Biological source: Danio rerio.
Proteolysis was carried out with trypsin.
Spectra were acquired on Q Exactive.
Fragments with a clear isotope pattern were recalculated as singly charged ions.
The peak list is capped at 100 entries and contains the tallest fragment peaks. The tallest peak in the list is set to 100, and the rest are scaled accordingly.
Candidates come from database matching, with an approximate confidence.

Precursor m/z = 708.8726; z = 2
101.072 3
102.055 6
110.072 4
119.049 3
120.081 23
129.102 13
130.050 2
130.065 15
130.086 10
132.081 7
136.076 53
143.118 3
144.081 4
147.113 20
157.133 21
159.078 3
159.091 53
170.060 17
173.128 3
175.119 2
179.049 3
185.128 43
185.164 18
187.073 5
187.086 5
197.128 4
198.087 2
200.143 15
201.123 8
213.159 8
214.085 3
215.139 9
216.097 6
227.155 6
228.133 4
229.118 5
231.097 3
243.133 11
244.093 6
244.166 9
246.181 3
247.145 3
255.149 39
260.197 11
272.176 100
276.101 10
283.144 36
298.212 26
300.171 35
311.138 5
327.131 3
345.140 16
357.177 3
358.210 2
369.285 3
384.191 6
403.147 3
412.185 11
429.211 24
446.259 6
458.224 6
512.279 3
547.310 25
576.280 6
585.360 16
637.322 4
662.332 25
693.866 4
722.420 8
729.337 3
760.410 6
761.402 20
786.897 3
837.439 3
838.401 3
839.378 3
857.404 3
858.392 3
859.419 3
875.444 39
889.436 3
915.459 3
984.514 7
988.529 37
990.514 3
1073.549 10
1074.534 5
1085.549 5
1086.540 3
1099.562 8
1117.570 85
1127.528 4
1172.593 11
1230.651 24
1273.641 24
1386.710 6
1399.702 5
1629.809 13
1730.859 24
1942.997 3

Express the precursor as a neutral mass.
1415.731 Da. Working: subtract the proton mass 1.00728 from the m/z, then multiply by 2.

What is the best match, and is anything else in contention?
  WLELNVDTGELK | 0.99

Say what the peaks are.
imm. E 102.055, y1-H2O 129.102, y1-NH3 130.086, y1 147.113, imm. W 159.091, internal-GE 187.073, internal-LE-CO 215.139, internal-LN 228.133, internal-LE 243.133, y2 260.197, a2 272.176, b2 300.171, internal-ELN 357.177, internal-DTGE 403.147, b3 429.211, y4 446.259, y5 547.310, y6 662.332, y7 761.402, y8 875.444, y9 988.529, y10-H2O 1099.562, y10 1117.570, y11 1230.651

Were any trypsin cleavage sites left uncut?
None were missed.